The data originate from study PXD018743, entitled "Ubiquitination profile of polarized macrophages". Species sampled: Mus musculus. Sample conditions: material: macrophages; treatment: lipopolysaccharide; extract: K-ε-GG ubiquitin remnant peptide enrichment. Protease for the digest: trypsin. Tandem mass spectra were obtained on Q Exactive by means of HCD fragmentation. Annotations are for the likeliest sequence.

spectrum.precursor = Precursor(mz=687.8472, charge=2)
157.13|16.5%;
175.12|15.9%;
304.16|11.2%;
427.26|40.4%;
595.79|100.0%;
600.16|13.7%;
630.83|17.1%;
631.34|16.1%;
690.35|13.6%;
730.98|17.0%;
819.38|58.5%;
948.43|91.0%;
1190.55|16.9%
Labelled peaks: 175.12 y1; 304.16 y2; 690.35 y5; 819.38 y6; 948.43 y7; 1190.55 y8; 595.79 y8 2+; 427.26 b3; 157.13 a2
Candidates, best first:
1. ALK(+114.04)EEEEKER (99%)
Chemical formula: C56H95N17O23; Calculated mass: 1373.6787 Da; Bond coverage: 6 of 9; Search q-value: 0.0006; From protein: Ribonucleoside-diphosphate reductase large subunit (Rrm1, P07742); Location: 763-772